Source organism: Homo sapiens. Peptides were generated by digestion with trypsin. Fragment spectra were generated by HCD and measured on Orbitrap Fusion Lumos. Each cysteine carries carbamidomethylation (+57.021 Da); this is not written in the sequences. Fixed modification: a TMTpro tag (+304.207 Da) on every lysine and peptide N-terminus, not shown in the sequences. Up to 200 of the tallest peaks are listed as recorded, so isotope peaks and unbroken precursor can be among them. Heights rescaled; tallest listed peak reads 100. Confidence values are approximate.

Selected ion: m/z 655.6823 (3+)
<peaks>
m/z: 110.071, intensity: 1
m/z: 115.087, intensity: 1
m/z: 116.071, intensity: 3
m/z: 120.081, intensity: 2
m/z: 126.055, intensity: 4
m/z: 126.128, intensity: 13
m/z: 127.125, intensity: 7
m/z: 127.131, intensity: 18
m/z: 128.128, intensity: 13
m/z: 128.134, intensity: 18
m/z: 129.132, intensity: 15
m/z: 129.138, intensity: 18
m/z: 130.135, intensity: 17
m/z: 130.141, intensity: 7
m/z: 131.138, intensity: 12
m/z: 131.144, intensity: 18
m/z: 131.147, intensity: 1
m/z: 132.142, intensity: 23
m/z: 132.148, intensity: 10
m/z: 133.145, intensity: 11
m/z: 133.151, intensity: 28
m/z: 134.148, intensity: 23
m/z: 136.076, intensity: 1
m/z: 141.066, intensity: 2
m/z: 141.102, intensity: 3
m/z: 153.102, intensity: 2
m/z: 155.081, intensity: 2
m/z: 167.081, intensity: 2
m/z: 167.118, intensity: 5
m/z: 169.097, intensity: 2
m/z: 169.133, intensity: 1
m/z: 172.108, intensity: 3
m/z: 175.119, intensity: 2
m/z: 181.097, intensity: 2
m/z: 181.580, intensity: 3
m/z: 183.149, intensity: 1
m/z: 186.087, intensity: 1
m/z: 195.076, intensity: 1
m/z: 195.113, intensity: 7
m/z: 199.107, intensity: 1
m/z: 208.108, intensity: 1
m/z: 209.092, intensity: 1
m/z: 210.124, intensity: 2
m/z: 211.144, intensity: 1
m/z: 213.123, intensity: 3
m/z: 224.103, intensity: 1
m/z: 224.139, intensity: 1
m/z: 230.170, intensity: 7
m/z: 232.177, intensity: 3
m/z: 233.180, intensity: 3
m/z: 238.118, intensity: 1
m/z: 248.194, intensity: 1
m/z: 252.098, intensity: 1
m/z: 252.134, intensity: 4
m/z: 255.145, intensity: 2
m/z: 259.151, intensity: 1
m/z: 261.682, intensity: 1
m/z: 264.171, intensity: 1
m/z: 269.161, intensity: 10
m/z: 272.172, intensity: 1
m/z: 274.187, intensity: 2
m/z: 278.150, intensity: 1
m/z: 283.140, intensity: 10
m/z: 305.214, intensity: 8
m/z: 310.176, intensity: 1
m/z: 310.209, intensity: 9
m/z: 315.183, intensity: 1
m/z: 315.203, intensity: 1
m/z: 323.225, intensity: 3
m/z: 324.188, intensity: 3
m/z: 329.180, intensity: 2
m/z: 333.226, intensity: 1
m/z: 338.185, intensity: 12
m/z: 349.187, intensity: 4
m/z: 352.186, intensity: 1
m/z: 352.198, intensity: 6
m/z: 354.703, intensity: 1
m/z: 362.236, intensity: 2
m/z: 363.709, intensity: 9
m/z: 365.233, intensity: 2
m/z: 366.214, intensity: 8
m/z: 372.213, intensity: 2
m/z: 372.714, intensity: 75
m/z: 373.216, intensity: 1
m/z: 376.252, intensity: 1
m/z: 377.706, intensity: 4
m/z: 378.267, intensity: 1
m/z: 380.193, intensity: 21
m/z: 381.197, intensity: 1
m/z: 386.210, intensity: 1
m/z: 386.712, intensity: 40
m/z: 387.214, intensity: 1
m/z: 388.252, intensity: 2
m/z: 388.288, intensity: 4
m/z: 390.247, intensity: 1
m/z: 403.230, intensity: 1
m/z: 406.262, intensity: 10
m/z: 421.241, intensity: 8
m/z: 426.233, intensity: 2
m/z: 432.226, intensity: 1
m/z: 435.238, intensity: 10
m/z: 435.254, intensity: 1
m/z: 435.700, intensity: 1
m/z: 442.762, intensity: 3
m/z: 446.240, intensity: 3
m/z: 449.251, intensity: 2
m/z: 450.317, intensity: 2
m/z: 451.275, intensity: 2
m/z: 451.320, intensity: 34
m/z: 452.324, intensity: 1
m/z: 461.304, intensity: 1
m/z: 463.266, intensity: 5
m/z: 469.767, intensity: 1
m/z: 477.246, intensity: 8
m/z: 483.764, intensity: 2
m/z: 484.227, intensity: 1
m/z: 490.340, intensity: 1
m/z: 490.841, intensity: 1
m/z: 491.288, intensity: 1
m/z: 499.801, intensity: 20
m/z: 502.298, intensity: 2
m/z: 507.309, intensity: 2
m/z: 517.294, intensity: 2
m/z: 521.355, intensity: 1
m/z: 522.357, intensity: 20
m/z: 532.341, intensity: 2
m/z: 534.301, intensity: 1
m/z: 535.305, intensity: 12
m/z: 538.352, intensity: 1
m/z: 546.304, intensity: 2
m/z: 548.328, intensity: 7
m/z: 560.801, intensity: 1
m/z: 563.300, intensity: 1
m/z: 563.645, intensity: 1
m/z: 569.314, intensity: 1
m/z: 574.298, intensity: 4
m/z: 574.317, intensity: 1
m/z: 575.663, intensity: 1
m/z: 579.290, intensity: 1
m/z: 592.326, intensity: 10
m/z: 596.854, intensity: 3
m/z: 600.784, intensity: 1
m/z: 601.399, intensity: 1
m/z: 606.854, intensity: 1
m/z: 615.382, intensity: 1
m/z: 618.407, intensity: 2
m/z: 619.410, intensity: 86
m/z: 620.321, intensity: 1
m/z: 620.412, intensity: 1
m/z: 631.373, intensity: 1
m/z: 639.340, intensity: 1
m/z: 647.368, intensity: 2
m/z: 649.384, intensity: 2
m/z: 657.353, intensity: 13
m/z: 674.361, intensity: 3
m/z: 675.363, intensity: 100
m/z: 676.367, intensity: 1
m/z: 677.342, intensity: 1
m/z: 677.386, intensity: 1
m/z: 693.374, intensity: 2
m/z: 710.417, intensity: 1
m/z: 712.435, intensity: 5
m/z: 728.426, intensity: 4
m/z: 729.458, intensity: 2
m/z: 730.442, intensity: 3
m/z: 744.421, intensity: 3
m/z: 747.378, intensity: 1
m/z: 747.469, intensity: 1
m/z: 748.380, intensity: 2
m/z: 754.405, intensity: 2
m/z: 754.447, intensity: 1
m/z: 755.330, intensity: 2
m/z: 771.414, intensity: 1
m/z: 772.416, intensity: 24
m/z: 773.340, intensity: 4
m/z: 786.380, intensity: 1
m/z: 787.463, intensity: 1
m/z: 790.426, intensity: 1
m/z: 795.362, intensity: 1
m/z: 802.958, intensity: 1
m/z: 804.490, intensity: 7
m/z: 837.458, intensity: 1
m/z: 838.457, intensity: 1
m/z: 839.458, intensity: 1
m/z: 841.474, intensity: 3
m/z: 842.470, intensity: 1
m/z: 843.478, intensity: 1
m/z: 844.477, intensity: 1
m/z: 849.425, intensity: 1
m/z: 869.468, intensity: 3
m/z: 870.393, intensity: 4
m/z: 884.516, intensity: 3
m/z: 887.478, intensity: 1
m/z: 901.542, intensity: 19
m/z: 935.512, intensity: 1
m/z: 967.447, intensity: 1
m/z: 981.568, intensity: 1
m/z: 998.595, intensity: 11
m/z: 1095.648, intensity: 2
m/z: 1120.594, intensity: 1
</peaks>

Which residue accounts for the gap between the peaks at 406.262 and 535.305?
The spacing of 129.043 matches glutamate (E), whose residue mass is 129.043.

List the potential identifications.
TEGT(ph)PPPPGQPAK
Confidence: 99%
Competing matches: -

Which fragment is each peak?
126.13 → tag reporter
127.13 → tag reporter
127.13 → tag reporter
128.13 → tag reporter
128.13 → tag reporter
129.13 → tag reporter
129.14 → tag reporter
130.14 → tag reporter
130.14 → tag reporter
131.14 → tag reporter
131.14 → tag reporter
131.15 → tag reporter
132.14 → tag reporter
132.15 → tag reporter
133.15 → tag reporter
133.15 → tag reporter
134.15 → tag reporter
141.10 → int. PA-CO
155.08 → int. PG
167.12 → int. PP-CO
169.10 → int. PA
186.09 → int. GQ
195.11 → int. PP
252.13 → int. PPG
261.68 → y2(2+)
283.14 → int. PGQ
305.21 → whole tag
310.21 → y3(2+)
349.19 → int. PPPG
378.27 → a1
380.19 → int. PPGQ
381.20 → int. PPGQ 13C
406.26 → b1
442.76 → y6-NH3(2+)
446.24 → int. PPPPG
451.28 → y6(2+)
451.32 → y1
452.32 → y1 13C
477.25 → int. PPPGQ
491.29 → y7-NH3(2+)
499.80 → y7(2+)
507.31 → a2
517.29 → b2-H2O
522.36 → y2
535.31 → b2
548.33 → y8(2+)
574.30 → int. PPPPGQ
574.32 → b3-H2O
592.33 → b3
596.85 → y9(2+)
601.40 → y3-H2O
619.41 → y3
620.41 → y3 13C
675.36 → b4-H3PO4
676.37 → b4-H3PO4 13C
729.46 → y4-H2O
730.44 → y4-NH3
747.47 → y4
755.33 → b4-H2O
772.42 → b5-H3PO4
773.34 → b4
787.46 → y5-NH3
804.49 → y5
869.47 → b6-H3PO4
870.39 → b5
884.52 → y6-NH3
901.54 → y6
967.45 → b6
981.57 → y7-NH3
998.60 → y7
1095.65 → y8
1120.59 → b9-H3PO4

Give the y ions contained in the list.
y1, y2, y3, y4, y5, y6, y7, y8 and y9.

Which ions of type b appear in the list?
b1, b2, b3, b4, b5 and b6.

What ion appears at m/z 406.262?
The signal at m/z 406.262 is annotated b1: the first residue (T), charge 1+.